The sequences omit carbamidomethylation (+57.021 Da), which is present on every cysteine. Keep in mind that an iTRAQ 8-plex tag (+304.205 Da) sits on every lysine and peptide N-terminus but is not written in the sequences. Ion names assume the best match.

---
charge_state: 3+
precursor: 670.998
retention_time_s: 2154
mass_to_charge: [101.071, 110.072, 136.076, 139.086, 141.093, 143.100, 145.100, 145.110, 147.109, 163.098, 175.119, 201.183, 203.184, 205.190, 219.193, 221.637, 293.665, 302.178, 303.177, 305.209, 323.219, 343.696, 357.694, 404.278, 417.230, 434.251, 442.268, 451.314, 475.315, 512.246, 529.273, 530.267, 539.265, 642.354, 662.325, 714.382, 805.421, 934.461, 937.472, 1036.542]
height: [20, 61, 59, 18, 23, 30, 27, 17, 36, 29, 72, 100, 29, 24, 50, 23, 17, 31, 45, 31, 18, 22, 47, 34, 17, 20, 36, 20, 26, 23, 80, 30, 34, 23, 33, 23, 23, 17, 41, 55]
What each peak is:
mz,ion
101.071,imm. Q
110.072,imm. H
136.076,imm. Y
175.119,y1
221.637,b1^2+
293.665,b3^2+
303.177,y2
305.209,intact tag
357.694,b4^2+
442.268,b1
512.246,y4-17
529.273,y4
530.267,b7-18^2+
539.265,b7^2+
642.354,y5
714.382,b4
805.421,y6
934.461,y7
Likeliest peptide: HSGQFTDEYLPEQR (high, 99%)
Explained intensity: 49%
Bond coverage: 9 of 13
Taxon: Homo sapiens
Measured neutral mass: 2009.972 Da

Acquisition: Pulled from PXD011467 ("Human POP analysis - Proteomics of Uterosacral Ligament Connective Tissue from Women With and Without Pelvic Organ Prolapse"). In terms of species, the sample is from Homo sapiens. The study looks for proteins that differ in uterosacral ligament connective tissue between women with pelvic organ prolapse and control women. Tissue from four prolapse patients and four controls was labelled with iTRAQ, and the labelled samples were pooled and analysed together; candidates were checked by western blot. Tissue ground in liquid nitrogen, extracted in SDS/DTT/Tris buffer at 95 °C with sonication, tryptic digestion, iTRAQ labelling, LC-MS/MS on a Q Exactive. Sample details: material: uterosacral ligament connective tissue. The digestion used trypsin. MS used: Q Exactive.